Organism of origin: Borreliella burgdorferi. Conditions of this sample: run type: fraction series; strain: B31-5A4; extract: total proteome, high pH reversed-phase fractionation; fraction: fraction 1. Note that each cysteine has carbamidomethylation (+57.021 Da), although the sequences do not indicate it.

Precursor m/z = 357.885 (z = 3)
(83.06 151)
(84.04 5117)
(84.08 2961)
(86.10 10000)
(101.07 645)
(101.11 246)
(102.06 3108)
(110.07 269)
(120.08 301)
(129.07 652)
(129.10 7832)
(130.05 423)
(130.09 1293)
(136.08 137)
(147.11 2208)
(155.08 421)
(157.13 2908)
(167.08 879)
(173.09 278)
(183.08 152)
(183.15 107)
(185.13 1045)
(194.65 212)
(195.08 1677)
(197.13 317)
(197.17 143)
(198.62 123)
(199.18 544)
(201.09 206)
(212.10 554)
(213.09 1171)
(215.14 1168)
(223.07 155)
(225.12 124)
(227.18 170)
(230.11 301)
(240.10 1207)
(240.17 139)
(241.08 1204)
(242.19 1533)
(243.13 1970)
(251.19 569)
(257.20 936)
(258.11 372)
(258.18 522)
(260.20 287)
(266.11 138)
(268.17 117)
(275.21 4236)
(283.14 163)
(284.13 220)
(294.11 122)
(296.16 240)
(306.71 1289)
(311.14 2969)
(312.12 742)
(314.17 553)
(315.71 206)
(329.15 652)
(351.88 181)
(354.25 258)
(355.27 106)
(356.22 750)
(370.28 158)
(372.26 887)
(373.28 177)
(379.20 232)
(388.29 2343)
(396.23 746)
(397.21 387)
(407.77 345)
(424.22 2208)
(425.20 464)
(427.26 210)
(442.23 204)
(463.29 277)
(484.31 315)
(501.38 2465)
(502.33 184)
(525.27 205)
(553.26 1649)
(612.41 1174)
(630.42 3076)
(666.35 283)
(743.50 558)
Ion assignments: 147.11 y1; 275.21 y2; 388.29 y3; 194.65 y3^2+; 501.38 y4; 251.19 y4^2+; 329.15 b3; 129.10 y1-H2O; 130.09 y1-NH3; 257.20 y2-H2O; 258.18 y2-NH3; 370.28 y3-H2O; 311.14 b3-H2O; 312.12 b3-NH3; 351.88 p-H2O^3+; 355.27 int(LLK); 84.08 imm K-NH3; 86.10 imm L/I; 101.11 imm K
Sequence: NN(+0.98)VKNLLKK
Chance of being right: 0.55
Competing matches: N(+0.98)NVKNLLKK (prob. 0.35)
Precursor neutral mass: 1070.633 Da